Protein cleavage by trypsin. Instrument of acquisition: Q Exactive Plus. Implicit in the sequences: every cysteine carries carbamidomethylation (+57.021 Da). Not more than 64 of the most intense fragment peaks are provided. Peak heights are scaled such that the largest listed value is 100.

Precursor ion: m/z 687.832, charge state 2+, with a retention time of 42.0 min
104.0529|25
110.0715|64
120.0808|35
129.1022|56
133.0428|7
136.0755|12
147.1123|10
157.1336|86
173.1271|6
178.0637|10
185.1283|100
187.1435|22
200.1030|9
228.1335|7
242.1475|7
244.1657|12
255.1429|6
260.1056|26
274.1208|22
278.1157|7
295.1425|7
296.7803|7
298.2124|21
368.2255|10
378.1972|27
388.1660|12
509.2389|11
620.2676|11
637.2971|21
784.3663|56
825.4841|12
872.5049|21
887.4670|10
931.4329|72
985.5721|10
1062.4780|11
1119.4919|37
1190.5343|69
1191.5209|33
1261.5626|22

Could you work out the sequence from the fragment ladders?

Precursor at m/z 687.832 and 2+, hence neutral mass 1373.649 Da.

y series read C-terminus first; origin at water plus a proton (19.018):
y1 147.1123: +128.0945 = K
y ion 378.1972: +231.0849 = possibly A + C(+57.02) (order not shown)
y ion 509.2389: +131.0417 = M
y ion 637.2971: +128.0582 = Q
y ion 784.3663: +147.0692 = F
y ion 931.4329: +147.0666 = F
y ion 1062.4780: +131.0451 = M
y ion 1119.4919: +57.0139 = G
y ion 1190.5343: +71.0424 = A
y ion 1261.5626: +71.0283 = A
The last y ion falls 113.09 short of MH+, which corresponds to L/I

Combined: LAAGMFFQM{231.0849}K. These steps give only the mass of each gap. Read L as L or I.

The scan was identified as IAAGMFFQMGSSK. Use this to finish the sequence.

231.0849 = GSS (calculated 231.086)
The peptide's calculated mass is 1373.647 Da.

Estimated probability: 0.99
Annotation: 104.0529 -> immonium M, 120.0808 -> immonium F, 129.1022 -> y1-H2O, 147.1123 -> y1, 157.1336 -> a2, 185.1283 -> b2, 200.1030 -> int(AAG), 260.1056 -> int(QM), 295.1425 -> int(FF), 378.1972 -> y4, 509.2389 -> y5, 620.2676 -> y6-NH3, 637.2971 -> y6, 784.3663 -> y7, 931.4329 -> y8, 1062.4780 -> y9, 1119.4919 -> y10, 1190.5343 -> y11, 1261.5626 -> y12